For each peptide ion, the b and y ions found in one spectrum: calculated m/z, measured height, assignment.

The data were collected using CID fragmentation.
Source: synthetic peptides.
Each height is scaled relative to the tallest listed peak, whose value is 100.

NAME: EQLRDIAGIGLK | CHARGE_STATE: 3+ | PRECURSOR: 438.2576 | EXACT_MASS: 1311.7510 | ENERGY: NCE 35
m/z,relative abundance,assignment
1053.57,1,b10
996.55,1,b9
883.46,1,b8
826.44,1,b7
786.47,1,y8
755.40,1,b6
671.45,1,y7
642.32,1,b5
592.36,1,y11++
583.83,1,b11++
558.36,100,y6
528.33,7,y10++
527.29,1,b4
527.29,1,b10++
498.78,1,b9++
487.32,50,y5
471.79,15,y9++
442.24,1,b8++
430.30,5,y4
413.72,2,b7++
393.74,1,y8++
378.21,3,b6++
371.19,1,b3
336.23,1,y7++
321.66,1,b5++
317.22,8,y3
279.68,13,y6++
264.15,1,b4++
260.20,1,y2
258.11,1,b2
244.17,2,y5++
215.65,1,y4++
159.11,1,y3++
147.11,1,y1

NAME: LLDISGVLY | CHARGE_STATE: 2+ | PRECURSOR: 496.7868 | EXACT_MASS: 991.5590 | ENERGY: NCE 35
m/z,relative abundance,assignment
879.48,1,y8
811.49,100,b8
766.40,4,y7
698.41,63,b7
651.37,4,y6
599.34,3,b6
542.32,13,b5
538.29,35,y5
455.29,28,b4
451.26,20,y4
394.23,4,y3
342.20,8,b3
295.17,55,y2
227.18,3,b2
182.08,52,y1

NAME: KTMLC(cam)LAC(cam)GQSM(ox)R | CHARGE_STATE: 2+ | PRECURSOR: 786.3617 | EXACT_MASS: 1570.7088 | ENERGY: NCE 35
m/z,relative abundance,assignment
1443.62,2,y12
1397.60,2,b12
1342.57,2,y11
1250.57,1,b11
1211.53,5,y10
1163.54,1,b10
1098.45,11,y9
1035.48,3,b9
978.46,3,b8
938.42,4,y8
825.33,10,y7
818.43,4,b7
754.30,100,y6
747.39,9,b6
722.31,15,y12++
699.31,3,b12++
671.79,3,y11++
634.31,2,b5
625.79,1,b11++
606.27,1,y10++
594.27,4,y5
582.27,1,b10++
537.24,1,y4
518.24,1,b9++
474.27,3,b4
413.17,1,y7++
409.19,3,y3
374.20,1,b6++
361.19,1,b3
322.15,1,y2
230.15,1,b2

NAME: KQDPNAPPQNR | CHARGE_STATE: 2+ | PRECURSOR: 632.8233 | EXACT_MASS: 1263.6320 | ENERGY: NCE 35
m/z,relative abundance,assignment
1136.54,3,y10
1090.53,5,b10
1008.49,21,y9
976.48,5,b9
893.46,100,y8
848.43,1,b8
796.41,6,y7
751.37,9,b7
682.36,7,y6
654.32,10,b6
611.33,59,y5
568.78,18,y10++
514.27,12,y4
504.75,3,y9++
488.75,2,b9++
447.23,4,y8++
398.71,4,y7++
376.19,1,b7++
372.19,44,b3
341.69,1,y6++
292.15,1,b5++
289.16,5,y2
257.16,3,b2

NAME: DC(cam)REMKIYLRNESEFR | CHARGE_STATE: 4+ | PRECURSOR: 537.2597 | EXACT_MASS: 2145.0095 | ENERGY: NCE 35
m/z,relative abundance,assignment
1096.49,1,b8
986.46,1,b15++
937.45,1,y7
935.98,1,y14++
933.43,1,b7
912.92,3,b14++
848.40,2,b13++
820.34,20,b6
793.41,2,y12++
781.35,4,y6
740.36,4,b11++
727.89,30,y11++
692.25,37,b5
683.34,6,b10++
677.67,6,y15+++
667.30,9,y5
663.84,100,y10++
624.32,9,y14+++
608.95,38,b14+++
607.30,97,y9++
605.29,5,b9++
572.29,3,y13+++
565.94,5,b13+++
561.21,42,b4
548.75,3,b8++
538.26,1,y4
529.28,19,y12+++
525.77,65,y8++
493.91,10,b11+++
485.60,17,y11+++
469.23,9,y7++
467.22,22,b7++
451.23,7,y3
442.90,9,y10+++
432.17,8,b3
410.68,9,b6++
405.20,2,y9+++
391.18,2,y6++
366.17,1,b8+++
346.63,1,b5++
334.16,1,y5++
322.19,46,y2
281.11,1,b4++
276.06,2,b2
274.12,1,b6+++
226.12,2,y3++
175.12,5,y1
161.60,1,y2++

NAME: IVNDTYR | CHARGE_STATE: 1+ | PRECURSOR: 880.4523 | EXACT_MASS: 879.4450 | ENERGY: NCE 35
m/z,relative abundance,assignment
767.37,2,y6
706.34,8,b6
668.30,4,y5
554.26,11,y4
543.28,7,b5
442.23,8,b4
439.23,100,y3
338.18,3,y2